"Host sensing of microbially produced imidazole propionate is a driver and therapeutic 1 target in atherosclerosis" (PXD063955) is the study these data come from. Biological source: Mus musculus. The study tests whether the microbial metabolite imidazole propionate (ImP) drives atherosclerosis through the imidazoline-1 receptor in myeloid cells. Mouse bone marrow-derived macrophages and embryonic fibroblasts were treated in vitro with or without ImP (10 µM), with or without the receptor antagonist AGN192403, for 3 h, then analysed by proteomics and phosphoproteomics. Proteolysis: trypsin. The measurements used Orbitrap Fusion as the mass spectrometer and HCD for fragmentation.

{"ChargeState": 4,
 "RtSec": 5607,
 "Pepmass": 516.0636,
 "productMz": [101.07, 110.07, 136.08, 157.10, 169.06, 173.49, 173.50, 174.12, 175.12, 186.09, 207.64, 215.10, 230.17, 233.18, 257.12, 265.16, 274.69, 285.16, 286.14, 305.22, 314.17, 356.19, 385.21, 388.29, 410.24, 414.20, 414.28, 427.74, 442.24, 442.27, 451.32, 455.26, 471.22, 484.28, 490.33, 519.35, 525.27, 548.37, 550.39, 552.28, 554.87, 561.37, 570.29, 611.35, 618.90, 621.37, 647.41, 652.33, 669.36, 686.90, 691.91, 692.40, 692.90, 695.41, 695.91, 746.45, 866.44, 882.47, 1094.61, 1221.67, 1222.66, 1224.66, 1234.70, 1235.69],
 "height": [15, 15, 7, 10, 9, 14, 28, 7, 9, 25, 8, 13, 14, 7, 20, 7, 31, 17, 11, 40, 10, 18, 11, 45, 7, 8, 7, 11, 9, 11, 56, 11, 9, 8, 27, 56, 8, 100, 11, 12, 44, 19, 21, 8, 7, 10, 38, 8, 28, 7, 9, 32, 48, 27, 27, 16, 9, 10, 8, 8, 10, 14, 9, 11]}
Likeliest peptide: VGQAVDVVGQAGK[TMTpro]PK[TMTpro] - 0.99
PTMs: a TMTpro tag on K13 and a TMTpro tag on K15; Elemental formula: C79[13C]14H159N21[15N]4O26; Calculated mass: 2060.2239 Da; Precursor mass error: +0.7 ppm; Matched intensity: 50%; Precursor neutral mass: 2060.225 Da; Order not fixed by the main ion series: V1-G2, G12-K13
Fragment ions: 548.37 = y2, 519.35 = y4++, 451.32 = y1, 554.87 = y5++, 305.22 = intact tag, 647.41 = y7++, 274.69 = y2++, 669.36 = b7, 570.29 = b6, 257.12 = int. GQA, 561.37 = int. AGK[TMTpro], 356.19 = b4, 285.16 = b3, 101.07 = imm Q, 552.28 = b6-H2O, 385.21 = int. AVDV, 286.14 = int. AVD, 455.26 = b5, 157.10 = b2, 314.17 = int. VDV, 414.20 = int. QAVD, 652.33 = b7-NH3, 618.90 = y6++